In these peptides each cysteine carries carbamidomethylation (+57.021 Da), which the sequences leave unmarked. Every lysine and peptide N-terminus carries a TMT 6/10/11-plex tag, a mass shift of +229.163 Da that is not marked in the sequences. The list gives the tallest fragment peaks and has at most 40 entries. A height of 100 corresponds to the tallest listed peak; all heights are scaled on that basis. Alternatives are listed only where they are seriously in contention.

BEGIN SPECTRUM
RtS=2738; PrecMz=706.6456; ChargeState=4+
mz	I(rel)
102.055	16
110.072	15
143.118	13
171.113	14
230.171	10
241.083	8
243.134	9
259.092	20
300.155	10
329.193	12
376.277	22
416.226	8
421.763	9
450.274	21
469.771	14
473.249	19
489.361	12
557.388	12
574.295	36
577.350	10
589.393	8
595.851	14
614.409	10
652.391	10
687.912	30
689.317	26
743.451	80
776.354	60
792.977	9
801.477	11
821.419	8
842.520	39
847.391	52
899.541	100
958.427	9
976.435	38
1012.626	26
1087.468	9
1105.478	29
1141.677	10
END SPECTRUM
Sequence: KFAQEQIAPLVSTMDENSK
Chance of being right: 0.90
Modifications: only the fixed ones; Calculated mass: 2822.5457 Da; Precursor error: +2.7 ppm; Backbone bonds with an ion: 8 of 18; Protein match: Short/branched chain specific acyl-CoA dehydrogenase, mitochondrial (Acadsb, P70584); Residues: 70-88
Identified fragments:
ion	m/z
Imm-E	102.055
cleaved tag	230.171
y(1)	376.277
y(3)	577.350
b(6)²⁺	595.851
b(7)²⁺	652.391
b(8)²⁺	687.912
b(10)²⁺	792.977
y(5)	821.419
b(11)²⁺	842.520

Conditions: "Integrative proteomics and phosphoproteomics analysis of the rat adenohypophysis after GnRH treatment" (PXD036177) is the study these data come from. Origin (species): Rattus norvegicus. Experimental condition: material: adenohypophysis; multiplexed conditions: negative control and GnRH (gonadorelin) treated. Digestion of the proteins employed trypsin. The measurements used Q Exactive HF as the mass spectrometer and HCD for fragmentation.